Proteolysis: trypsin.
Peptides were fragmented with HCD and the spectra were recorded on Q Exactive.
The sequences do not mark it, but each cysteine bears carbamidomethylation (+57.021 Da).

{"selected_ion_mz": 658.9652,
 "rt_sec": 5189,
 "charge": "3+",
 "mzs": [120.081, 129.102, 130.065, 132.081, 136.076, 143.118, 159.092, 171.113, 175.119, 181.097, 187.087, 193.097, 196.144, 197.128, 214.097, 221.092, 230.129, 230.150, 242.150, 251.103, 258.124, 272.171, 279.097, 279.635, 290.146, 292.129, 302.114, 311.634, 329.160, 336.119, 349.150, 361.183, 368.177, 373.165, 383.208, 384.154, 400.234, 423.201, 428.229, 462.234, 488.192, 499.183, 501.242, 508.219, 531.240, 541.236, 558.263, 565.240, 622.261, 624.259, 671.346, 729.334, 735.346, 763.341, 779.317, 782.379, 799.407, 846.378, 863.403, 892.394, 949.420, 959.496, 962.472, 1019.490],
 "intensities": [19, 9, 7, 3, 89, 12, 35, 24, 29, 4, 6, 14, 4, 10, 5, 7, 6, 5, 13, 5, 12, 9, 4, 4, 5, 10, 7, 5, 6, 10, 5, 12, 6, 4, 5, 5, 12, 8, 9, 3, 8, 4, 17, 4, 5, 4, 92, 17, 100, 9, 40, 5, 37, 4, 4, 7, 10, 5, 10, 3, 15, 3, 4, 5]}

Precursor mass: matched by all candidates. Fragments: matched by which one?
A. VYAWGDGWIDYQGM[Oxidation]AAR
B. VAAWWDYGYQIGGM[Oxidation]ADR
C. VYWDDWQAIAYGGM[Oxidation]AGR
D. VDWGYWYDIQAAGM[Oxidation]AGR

B
The matched b and y ions number 1 for A, 17 for B, 1 for C and 1 for D.

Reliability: 0.99
Ion assignments: [(136.076, "Imm-Y"), (143.118, "a2"), (159.092, "Imm-W"), (171.113, "b2"), (175.119, "y1"), (181.097, "y3++"), (193.097, "int. YG-CO"), (221.092, "int. YG"), (230.129, "int. AW-CO"), (242.150, "b3"), (251.103, "int. DY-CO"), (258.124, "int. AW"), (279.097, "int. DY"), (279.635, "y6-CH4SO++"), (290.146, "y2"), (292.129, "int. YQ"), (302.114, "int. WD"), (311.634, "y6++"), (329.160, "int. AAW"), (336.119, "int. DYG"), (349.150, "int. GYQ"), (361.183, "y3"), (368.177, "y7++"), (373.165, "int. WW"), (384.154, "int. YGY"), (400.234, "a4"), (423.201, "y8-H2O++"), (428.229, "b4"), (462.234, "int. GYQI"), (488.192, "int. WWD"), (499.183, "int. DYGY"), (501.242, "y5-CH4SO"), (508.219, "y4"), (558.263, "y6-CH4SO"), (565.240, "y5"), (622.261, "y6"), (671.346, "y7-CH4SO"), (729.334, "b6"), (735.346, "y7"), (799.407, "y8-CH4SO"), (846.378, "y8-NH3"), (863.403, "y8"), (892.394, "b7"), (949.420, "b8"), (962.472, "y9-CH4SO"), (1019.490, "y10-CH4SO")]